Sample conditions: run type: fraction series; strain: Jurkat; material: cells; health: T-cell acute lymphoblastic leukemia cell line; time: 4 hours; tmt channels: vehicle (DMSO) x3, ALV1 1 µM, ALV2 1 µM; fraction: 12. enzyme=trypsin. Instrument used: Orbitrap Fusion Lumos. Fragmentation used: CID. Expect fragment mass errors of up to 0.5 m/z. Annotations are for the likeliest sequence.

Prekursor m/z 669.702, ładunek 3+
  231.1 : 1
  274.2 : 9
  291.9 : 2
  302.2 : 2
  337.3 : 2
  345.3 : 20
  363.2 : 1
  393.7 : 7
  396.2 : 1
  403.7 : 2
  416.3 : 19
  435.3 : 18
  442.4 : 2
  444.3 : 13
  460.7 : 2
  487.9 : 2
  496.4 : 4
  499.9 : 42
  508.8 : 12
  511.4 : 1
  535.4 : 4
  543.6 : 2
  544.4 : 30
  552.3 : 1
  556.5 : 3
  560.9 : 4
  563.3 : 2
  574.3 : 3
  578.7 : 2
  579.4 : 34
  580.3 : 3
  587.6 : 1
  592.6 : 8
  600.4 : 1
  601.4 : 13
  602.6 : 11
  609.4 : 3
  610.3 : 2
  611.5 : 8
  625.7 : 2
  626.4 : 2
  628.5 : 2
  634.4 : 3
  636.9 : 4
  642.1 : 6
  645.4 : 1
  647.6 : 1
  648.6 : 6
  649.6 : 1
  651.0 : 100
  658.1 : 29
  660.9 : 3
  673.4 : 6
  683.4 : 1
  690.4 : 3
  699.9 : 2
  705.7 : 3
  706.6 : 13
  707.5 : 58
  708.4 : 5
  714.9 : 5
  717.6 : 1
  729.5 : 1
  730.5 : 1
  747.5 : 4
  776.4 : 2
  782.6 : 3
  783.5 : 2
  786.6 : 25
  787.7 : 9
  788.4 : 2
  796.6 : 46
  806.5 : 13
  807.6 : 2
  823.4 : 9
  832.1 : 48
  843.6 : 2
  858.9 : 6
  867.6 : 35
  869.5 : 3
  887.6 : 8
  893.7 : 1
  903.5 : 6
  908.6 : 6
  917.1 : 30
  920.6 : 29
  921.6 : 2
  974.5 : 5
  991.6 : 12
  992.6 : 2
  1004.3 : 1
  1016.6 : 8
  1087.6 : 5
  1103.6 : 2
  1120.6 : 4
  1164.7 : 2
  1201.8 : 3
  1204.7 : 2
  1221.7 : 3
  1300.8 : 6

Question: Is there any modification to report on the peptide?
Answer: Yes; a TMT 6/10/11-plex tag on the N-terminus and carbamidomethylation on C3.

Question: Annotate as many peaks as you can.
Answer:
274.2 → y2
345.3 → y3
416.3 → y4
444.3 → b6++
496.4 → y9++
508.8 → b7++
535.4 → b8-H2O++
544.4 → b8++
560.9 → y10++
579.4 → y5
580.3 → y5 isotope
601.4 → b9++
611.5 → y11++
651.0 → b10++
673.4 → b4
690.4 → y6-NH3
707.5 → y6
708.4 → y6 isotope
714.9 → b11++
786.6 → b5
787.7 → b5 isotope
796.6 → b12++
806.5 → y7
807.6 → y7 isotope
832.1 → b13++
867.6 → b14++
869.5 → b6-H2O
887.6 → b6
903.5 → y8-NH3
917.1 → b15++
920.6 → y8
921.6 → y8 isotope
974.5 → y9-NH3
991.6 → y9
992.6 → y9 isotope
1016.6 → b7
1087.6 → b8
1103.6 → y10-NH3
1120.6 → y10
1201.8 → b9
1204.7 → y11-NH3
1221.7 → y11
1300.8 → b10

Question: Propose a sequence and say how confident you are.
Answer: (+229.16)-VLC(+57.02)ALTEANVQYAAVR (prob. 0.99)

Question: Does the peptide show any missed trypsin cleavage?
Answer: No site was missed.